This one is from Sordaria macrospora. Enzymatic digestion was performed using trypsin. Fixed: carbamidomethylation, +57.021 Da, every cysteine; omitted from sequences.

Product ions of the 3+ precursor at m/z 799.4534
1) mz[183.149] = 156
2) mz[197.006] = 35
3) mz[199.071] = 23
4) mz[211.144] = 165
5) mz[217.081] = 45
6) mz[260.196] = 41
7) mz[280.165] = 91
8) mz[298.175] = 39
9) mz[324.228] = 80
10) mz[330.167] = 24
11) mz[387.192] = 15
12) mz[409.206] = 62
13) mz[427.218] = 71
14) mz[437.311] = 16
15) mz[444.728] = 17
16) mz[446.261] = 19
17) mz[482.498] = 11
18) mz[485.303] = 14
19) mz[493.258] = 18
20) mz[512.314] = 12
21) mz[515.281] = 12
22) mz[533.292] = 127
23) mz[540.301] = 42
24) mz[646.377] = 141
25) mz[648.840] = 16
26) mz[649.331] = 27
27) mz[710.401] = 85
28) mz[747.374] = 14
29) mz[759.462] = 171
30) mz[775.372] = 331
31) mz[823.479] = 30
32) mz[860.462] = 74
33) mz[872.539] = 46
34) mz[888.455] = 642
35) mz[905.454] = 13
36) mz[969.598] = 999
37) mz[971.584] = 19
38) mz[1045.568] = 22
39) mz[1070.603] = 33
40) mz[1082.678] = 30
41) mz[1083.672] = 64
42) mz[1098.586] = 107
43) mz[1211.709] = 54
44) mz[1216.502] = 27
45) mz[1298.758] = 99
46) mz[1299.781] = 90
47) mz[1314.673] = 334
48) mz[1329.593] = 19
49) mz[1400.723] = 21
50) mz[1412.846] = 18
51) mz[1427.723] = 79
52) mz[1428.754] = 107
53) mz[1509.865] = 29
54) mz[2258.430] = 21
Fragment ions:
260.20 y2
446.26 y4
533.29 y5
646.38 y6
759.46 y7
872.54 y8
969.60 y9
485.30 y9²⁺
1082.68 y10
1211.71 y11
1298.76 y12
775.37 b7
888.46 b8
444.73 b8²⁺
493.26 b9²⁺
1098.59 b10
1314.67 b12
515.28 y5-H2O
648.84 b12-H2O²⁺
649.33 b12-NH3²⁺
747.37 a7
860.46 a8
1070.60 a10
183.15 internal LP-CO
199.07 internal SE-H2O
211.14 internal LP
217.08 internal SE
280.17 internal PLS-H2O
298.18 internal PLS
324.23 internal LPL
330.17 internal SEL
427.22 internal SELP
437.31 internal LPLL
540.30 internal PLSEL
Shortlist:
* SRFPASELPLSELPLLISGELK	high
Modifications: none; Molecular formula: C110H182N26O33; Matched intensity: 84%; Cleavages seen: 13 of 21; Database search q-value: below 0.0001; Observed mass: 2395.338 Da